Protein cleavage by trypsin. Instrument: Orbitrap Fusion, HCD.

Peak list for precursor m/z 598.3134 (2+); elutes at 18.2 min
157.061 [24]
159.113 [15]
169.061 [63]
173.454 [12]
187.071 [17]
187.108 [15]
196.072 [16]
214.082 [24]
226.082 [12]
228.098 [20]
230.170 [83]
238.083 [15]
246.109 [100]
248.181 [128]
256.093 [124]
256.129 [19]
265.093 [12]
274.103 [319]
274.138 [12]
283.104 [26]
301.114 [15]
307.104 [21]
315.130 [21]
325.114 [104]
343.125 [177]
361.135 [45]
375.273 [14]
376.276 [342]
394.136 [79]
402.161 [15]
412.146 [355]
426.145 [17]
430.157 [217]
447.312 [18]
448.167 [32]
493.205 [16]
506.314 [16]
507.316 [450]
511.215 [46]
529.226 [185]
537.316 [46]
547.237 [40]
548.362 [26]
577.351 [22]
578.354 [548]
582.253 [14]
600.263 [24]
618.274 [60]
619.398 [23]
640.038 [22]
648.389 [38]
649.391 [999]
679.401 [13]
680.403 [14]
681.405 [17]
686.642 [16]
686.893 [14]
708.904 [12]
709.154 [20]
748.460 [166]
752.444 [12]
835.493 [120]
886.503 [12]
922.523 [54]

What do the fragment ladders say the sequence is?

The precursor has m/z 598.3134 and charge 2+, which gives a neutral mass of 1194.612 Da.

Start at 19.018 (water plus a proton) and follow the y series from the C-terminus:
y1 376.276: +357.258 = K(+229.16)
y2 507.316: +131.040 = M
y3 578.354: +71.038 = A
y4 649.391: +71.037 = A
y5 748.460: +99.069 = V
y6 835.493: +87.033 = S
y7 922.523: +87.030 = S
Taking the last y ion from MH+ leaves 273.10 = a gap (could be C(+57.02) + L/I, or S + W, in either order)

b ions, from the N-terminus, starting at a proton (1.007):
b ion 187.071: +186.064 = a gap (could be W, or A + D, or E + G, in either order)
b ion 274.103: +87.032 = S
b ion 361.135: +87.032 = S
b ion 448.167: +87.032 = S
b ion 547.237: +99.070 = V
b ion 618.274: +71.037 = A
Last b ion to whole peptide (MH+, less water): 559.33 = a gap, not read here

Together the steps give [186.064]SSSVAAMK[TMT6plex], with each open stretch written as its mass.

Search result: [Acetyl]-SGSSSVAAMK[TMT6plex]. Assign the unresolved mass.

186.064: [Acetyl]-SG, 186.064 by calculation
The whole peptide comes to 1194.612 Da, against 1194.612 measured.

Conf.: secure
Peaks accounted for:
376.276 y1 +K[TMT6plex]
507.316 y2 +M
578.354 y3 +A
649.391 y4 +A
748.460 y5 +V
835.493 y6 +S
922.523 y7 +S
187.071 b2 +[Acetyl]-SG
274.103 b3 +S
361.135 b4 +S
448.167 b5 +S
547.237 b6 +V
618.274 b7 +A
169.061 b2-H2O
256.093 b3-H2O
343.125 b4-H2O
430.157 b5-H2O
529.226 b6-H2O
600.263 b7-H2O
246.109 a3
159.113 internal SV-CO
187.108 internal SV
256.129 internal SSV-H2O
274.138 internal SSV
230.170 tag ion